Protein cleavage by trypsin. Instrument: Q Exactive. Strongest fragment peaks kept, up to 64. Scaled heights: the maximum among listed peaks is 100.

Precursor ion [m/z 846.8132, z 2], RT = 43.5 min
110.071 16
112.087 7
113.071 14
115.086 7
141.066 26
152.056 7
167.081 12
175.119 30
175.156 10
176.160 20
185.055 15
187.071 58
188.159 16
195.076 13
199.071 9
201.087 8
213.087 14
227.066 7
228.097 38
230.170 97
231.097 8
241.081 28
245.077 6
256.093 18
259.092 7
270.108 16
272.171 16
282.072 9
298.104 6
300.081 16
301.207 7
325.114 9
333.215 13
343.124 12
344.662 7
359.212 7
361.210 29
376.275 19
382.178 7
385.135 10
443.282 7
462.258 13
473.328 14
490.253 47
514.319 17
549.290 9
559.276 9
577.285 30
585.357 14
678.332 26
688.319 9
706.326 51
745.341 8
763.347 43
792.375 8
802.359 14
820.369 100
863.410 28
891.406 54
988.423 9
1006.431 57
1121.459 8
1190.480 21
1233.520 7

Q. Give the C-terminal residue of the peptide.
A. It is glycine (G).

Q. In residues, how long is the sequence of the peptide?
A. Length: 14 residues.

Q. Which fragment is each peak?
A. b1 +(tmt)-M (361.210) | b2 +E (490.253) | b3 +S (577.285) | b4 +E (706.326) | b5 +G (763.347) | b6 +G (820.369) | b7 +A (891.406) | b8 +D (1006.431) | b9 +D (1121.459) | y2-18 (187.071) | b3-18 (559.276) | b4-18 (688.319) | b5-18 (745.341) | b6-18 (802.359) | b8-18 (988.423) | b10-98 (1190.480) | a1 (333.215) | a2 (462.258) | a3 (549.290) | a4 (678.332) | a6 (792.375) | a7 (863.410) | internal-AE (201.087) | internal-EE-28 (231.097) | internal-EE-18 (241.081) | internal-EE (259.092) | tag ion (230.170)

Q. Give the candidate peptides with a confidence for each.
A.
1. (tmt)-MESEGGADDS(ph)AEEG | 0.99

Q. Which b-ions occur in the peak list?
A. b1, b2, b3, b4, b5, b6, b7, b8 and b9.

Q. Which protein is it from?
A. Heterogeneous nuclear ribonucleoproteins C1/C2 (HNRNPC, P07910), residues 251 to 264.